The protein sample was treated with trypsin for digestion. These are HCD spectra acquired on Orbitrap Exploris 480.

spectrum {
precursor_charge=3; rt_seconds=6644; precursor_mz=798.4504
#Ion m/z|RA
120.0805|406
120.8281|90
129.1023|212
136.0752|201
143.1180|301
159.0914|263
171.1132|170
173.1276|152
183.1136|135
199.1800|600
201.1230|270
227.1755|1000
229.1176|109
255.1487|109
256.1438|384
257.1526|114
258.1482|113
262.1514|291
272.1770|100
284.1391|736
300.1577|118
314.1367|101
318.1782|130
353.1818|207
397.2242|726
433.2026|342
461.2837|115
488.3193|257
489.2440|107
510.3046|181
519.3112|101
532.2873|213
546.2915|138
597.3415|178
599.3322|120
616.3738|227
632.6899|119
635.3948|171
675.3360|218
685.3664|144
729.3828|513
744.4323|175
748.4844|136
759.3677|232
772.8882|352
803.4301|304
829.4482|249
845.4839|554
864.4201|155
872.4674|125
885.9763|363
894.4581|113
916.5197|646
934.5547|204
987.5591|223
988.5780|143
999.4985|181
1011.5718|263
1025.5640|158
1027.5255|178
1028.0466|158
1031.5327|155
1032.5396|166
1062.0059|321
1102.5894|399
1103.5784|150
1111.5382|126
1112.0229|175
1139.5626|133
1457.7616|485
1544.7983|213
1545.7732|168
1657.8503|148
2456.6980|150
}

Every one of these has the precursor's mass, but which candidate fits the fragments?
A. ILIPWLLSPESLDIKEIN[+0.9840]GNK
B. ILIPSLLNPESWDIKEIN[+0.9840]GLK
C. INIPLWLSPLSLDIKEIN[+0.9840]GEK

It's A: ILIPWLLSPESLDIKEIN[+0.9840]GNK.

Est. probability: 98%
Fragment assignments: 227.1755 b2, 397.2242 int(IPW), 916.5197 y8, 199.1800 a2, 729.3828 y13++, 1457.7616 y13, 885.9763 y16++, 772.8882 y14++, 433.2026 y4, 803.4301 y7, 159.0914 immonium W, 829.4482 y15++, 675.3360 y6, 1544.7983 y14, 129.1023 y1-H2O, 597.3415 int(PWLLS), 1027.5255 y18++, 1032.5396 y9 isotope, 1031.5327 y9, 1657.8503 y15, 685.3664 y18+++, 546.2915 y5, 318.1782 y3, 314.1367 int(SPE)